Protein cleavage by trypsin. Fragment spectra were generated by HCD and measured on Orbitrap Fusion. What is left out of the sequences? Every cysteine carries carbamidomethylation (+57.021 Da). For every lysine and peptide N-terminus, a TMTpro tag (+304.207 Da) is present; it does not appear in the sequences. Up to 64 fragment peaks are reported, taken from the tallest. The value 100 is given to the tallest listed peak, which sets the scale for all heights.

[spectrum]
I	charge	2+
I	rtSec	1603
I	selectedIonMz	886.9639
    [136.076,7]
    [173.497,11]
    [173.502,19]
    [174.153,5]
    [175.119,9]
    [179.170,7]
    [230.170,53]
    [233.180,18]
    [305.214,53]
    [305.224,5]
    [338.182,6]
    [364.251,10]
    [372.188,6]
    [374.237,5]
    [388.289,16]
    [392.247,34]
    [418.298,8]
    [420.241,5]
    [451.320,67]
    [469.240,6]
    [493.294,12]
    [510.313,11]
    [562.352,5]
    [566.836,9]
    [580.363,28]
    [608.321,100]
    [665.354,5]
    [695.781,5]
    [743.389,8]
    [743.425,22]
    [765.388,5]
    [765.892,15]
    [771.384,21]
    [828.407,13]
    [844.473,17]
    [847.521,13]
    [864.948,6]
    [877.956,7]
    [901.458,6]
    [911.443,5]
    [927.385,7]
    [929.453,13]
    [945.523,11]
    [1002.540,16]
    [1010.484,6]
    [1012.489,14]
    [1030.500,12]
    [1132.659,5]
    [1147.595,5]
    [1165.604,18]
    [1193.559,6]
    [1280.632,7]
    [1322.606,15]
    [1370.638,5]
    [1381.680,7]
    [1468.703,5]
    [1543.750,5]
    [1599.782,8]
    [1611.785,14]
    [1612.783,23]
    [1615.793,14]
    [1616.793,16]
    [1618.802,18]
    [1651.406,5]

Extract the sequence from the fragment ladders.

The precursor ion at m/z 886.9639 carries charge 2+, so its neutral mass is 1771.913 Da.

Beginning at water plus a proton (19.018), read the y ions from the C-terminus:
y1 451.320: +432.302 = K(+304.21)
y2 580.363: +129.043 = E
y3 743.425: +163.062 = Y
y4 844.473: +101.048 = T
y5 945.523: +101.050 = T
y6 1002.540: +57.017 = G
y7 1165.604: +163.064 = Y
y8 1280.632: +115.028 = D
y9 1381.680: +101.048 = T
Remaining mass between the last y ion and MH+: 391.24 = S with the terminal +304.21

The b ions, taken from the N-terminus, build up from a proton (1.007):
b1 392.247: +391.240 = S with the terminal +304.21
b2 493.294: +101.047 = T
b3 608.321: +115.027 = D
b4 771.384: +163.063 = Y
b5 828.407: +57.023 = G
b6 929.453: +101.046 = T
b7 1030.500: +101.047 = T
b8 1193.559: +163.059 = Y
b9 1322.606: +129.047 = E
Gap from the last b ion to MH+ - H2O: 432.30 = K(+304.21)

The peptide matched here is STDYGTTYEK; its mass is calculated as 1771.913 Da.

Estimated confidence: 99%
Assigned peaks: y1 (451.320), y2 (580.363), y3 (743.425), y4 (844.473), y5 (945.523), y6 (1002.540), y7 (1165.604), y8 (1280.632), y9 (1381.680), b1 (392.247), b2 (493.294), b3 (608.321), b4 (771.384), b5 (828.407), b6 (929.453), b7 (1030.500), b8 (1193.559), b9 (1322.606), y2-H2O (562.352), y7-H2O (1147.595), b6-H2O (911.443), b7-H2O (1012.489), a1 (364.251), a4 (743.389), a6 (901.458), p-H2O^2 (877.956), immonium Y (136.076), intact tag (305.214)